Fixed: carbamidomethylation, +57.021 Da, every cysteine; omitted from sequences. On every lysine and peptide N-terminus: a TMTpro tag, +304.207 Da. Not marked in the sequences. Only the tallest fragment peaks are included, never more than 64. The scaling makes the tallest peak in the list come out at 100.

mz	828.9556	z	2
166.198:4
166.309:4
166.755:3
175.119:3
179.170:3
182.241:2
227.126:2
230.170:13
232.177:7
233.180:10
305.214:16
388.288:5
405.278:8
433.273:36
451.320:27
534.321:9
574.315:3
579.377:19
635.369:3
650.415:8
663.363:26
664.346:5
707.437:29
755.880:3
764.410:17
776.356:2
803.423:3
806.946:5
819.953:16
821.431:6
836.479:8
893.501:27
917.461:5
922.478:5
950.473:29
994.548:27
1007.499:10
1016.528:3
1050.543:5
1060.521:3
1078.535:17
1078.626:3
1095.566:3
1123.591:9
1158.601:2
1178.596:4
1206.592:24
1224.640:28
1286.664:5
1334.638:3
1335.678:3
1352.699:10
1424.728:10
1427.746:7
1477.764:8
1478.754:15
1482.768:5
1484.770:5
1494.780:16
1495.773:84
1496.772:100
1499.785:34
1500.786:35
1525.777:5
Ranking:
- QTETGEGAQK - almost certain, 99%
Formula: C57[13C]14H119N15[15N]4O25
Theoretical neutral mass: 1655.8976 Da
Share of listed intensity explained: 49%
Backbone bonds with an ion: 9 of 9
Protein match: MAP kinase-activating death domain protein (Madd, A2AGQ8)
Residues: 754-763
Organism: Mus musculus
Peak assignments:
166.198:4 = ?
166.309:4 = ?
166.755:3 = ?
175.119:3 = ?
179.170:3 = ?
182.241:2 = ?
227.126:2 = ?
230.170:13 = ?
232.177:7 = ?
233.180:10 = ?
305.214:16 = cleaved tag
388.288:5 = ?
405.278:8 = a1
433.273:36 = b1
451.320:27 = y1
534.321:9 = b2
574.315:3 = ?
579.377:19 = y2
635.369:3 = a3
650.415:8 = y3
663.363:26 = b3
664.346:5 = ?
707.437:29 = y4
755.880:3 = ?
764.410:17 = b4
776.356:2 = ?
803.423:3 = b5-H2O
806.946:5 = ?
819.953:16 = p-H2O^2
821.431:6 = b5
836.479:8 = y5
893.501:27 = y6
917.461:5 = ?
922.478:5 = a6
950.473:29 = b6
994.548:27 = y7
1007.499:10 = b7
1016.528:3 = ?
1050.543:5 = a8
1060.521:3 = b8-H2O
1078.535:17 = b8
1078.626:3 = ?
1095.566:3 = ?
1123.591:9 = y8
1158.601:2 = ?
1178.596:4 = a9
1206.592:24 = b9
1224.640:28 = y9
1286.664:5 = ?
1334.638:3 = ?
1335.678:3 = ?
1352.699:10 = ?
1424.728:10 = ?
1427.746:7 = ?
1477.764:8 = ?
1478.754:15 = ?
1482.768:5 = ?
1484.770:5 = ?
1494.780:16 = ?
1495.773:84 = ?
1496.772:100 = ?
1499.785:34 = ?
1500.786:35 = ?
1525.777:5 = ?

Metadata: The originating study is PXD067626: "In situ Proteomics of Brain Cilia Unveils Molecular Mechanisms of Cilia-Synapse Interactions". Taxon: Mus musculus. Recorded for this sample: extract: streptavidin-enriched biotinylated proteins; fraction: fraction 3. Enzyme used for proteolysis: trypsin. Method used for fragmentation: HCD.